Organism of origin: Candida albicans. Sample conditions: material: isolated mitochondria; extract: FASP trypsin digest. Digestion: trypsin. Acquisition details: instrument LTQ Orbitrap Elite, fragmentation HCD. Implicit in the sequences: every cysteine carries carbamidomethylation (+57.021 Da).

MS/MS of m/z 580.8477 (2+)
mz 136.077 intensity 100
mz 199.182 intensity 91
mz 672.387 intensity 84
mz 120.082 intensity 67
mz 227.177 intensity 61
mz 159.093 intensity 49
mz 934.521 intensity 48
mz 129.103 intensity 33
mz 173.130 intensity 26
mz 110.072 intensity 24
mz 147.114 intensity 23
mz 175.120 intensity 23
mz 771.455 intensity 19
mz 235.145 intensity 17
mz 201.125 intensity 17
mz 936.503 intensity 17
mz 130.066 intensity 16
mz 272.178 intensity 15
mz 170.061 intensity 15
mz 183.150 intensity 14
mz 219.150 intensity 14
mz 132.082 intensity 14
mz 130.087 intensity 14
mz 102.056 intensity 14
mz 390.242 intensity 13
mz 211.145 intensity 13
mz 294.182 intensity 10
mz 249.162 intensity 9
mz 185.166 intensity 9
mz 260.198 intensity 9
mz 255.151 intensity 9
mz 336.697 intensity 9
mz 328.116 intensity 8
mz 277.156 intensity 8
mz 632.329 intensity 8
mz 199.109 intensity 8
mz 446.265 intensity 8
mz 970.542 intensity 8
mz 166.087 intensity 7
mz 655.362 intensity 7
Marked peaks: 136.08 imm Y, 159.09 imm W, 175.12 y1, 199.11 int. PT, 199.18 a2, 227.18 b2, 249.16 int. LY-CO, 277.16 int. LY, 336.70 y5++, 390.24 b3, 655.36 y5-NH3, 672.39 y5, 771.46 y6, 934.52 y7
Best hit: LLYVPTWLR
Probability: 0.99
PTMs: none | Share of listed intensity explained: 55% | Bonds covered: 4 of 8 | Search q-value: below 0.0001 | Taxon: Candida albicans | Measured neutral mass: 1159.681 Da | Residues whose order the peaks leave open: P5-L8